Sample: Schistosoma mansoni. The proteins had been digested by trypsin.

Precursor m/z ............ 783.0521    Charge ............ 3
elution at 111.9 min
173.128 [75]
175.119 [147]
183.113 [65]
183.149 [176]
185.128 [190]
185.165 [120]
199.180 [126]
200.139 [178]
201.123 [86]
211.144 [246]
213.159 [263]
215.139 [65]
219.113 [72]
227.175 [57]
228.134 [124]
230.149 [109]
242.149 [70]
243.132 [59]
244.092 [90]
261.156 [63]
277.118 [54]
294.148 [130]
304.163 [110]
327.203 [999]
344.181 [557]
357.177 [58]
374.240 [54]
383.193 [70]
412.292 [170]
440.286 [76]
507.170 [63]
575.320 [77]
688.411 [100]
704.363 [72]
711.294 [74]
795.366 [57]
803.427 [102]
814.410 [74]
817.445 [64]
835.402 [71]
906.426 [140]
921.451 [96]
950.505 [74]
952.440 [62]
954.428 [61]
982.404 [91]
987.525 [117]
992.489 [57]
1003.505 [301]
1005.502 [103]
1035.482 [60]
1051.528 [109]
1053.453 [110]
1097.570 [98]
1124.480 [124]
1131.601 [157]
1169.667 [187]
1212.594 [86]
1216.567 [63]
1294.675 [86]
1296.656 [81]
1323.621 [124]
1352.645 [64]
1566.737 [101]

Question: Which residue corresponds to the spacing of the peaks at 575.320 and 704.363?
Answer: A difference of 129.043 is observed; it matches glutamate (E), residue mass 129.043.

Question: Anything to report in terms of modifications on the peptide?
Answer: No, nothing to report.

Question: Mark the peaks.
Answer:
* 230.15 = b_2
* 374.24 = y_3
* 575.32 = y_5
* 704.36 = y_6
* 817.45 = y_7
* 921.45 = y_16^2
* 954.43 = b_8
* 1003.51 = y_9
* 1035.48 = b_9-18
* 1131.60 = y_10
* 1216.57 = b_10
* 1294.68 = y_11

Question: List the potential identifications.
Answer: TKFEDDFAVYKGELESNNIK [0.99]

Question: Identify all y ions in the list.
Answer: y3, y5, y6, y7, y9, y10, y11 and y16.

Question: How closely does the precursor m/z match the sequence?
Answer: The computed m/z is 783.0533; the error is therefore -1.5 ppm.